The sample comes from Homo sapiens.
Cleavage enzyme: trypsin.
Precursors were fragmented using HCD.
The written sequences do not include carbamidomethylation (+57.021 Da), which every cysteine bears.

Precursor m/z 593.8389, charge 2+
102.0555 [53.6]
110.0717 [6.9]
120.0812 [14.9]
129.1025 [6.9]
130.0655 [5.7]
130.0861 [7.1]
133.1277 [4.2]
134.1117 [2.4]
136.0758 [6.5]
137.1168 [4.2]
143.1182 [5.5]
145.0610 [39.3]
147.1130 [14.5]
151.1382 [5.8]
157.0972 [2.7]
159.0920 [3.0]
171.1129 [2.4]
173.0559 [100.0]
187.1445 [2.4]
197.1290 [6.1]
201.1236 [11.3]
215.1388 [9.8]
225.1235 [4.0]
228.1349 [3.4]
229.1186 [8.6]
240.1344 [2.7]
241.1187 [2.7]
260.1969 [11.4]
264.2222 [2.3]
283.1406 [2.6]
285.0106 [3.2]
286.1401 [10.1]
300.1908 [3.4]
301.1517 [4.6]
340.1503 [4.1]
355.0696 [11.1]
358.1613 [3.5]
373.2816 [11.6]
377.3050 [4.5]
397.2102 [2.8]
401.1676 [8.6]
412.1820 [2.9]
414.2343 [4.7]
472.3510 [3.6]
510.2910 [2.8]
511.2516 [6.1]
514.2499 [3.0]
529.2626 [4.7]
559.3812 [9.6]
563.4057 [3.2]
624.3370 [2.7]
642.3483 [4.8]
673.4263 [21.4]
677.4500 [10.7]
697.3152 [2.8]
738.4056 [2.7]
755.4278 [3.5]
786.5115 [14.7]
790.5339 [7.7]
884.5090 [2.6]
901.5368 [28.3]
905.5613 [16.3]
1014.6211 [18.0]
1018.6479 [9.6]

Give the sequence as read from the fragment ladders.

The precursor's neutral mass is 1185.663 Da, given m/z 593.8389 and charge 2+.

Reading the y ions from the C-terminus, with water plus a proton (19.018) as the start:
y1 147.1130: +128.0952 = K
y2 260.1969: +113.0839 = L/I
y3 373.2816: +113.0847 = L/I
y4 472.3510: +99.0694 = V
y5 559.3812: +87.0302 = S
y6 673.4263: +114.0451 = N
y7 786.5115: +113.0852 = L/I
y8 901.5368: +115.0253 = D
y9 1014.6211: +113.0843 = L/I
Between the last y ion and the whole peptide (MH+): 172.05 = a gap that may be D + G (this step gives no order)

b ladder, read from the N-terminal end, beginning with a proton (1.007):
b(n) 173.0559: +172.0486 = a gap that may be D + G (this step gives no order)
b(n) 286.1401: +113.0842 = L/I
b(n) 401.1676: +115.0275 = D
b(n) 514.2499: +113.0823 = L/I

Reading, N- to C-terminus: <172.0486>LDLNSVLLK (unresolved stretches are given as masses). Each L may be isoleucine.

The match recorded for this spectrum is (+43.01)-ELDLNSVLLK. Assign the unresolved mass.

(+43.01)-E weighs 172.048, for the gap of 172.0486.
Calculated mass 1185.661 Da; observed 1185.663 Da.

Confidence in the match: 0.99
Peak labels: {"102.0555": "imm(E)", "129.1025": "y1-H2O", "130.0861": "y1-NH3", "145.0610": "a1", "147.1130": "y1", "173.0559": "b1", "201.1236": "LD-CO internal", "228.1349": "LN internal", "229.1186": "LD internal", "260.1969": "y2", "283.1406": "NSV-H2O internal", "286.1401": "b2", "300.1908": "SVL internal", "301.1517": "NSV internal", "373.2816": "y3", "401.1676": "b3", "414.2343": "LNSV internal", "472.3510": "y4", "514.2499": "b4", "559.3812": "y5", "673.4263": "y6", "697.3152": "b6-H2O", "786.5115": "y7", "884.5090": "y8-NH3", "901.5368": "y8", "1014.6211": "y9"}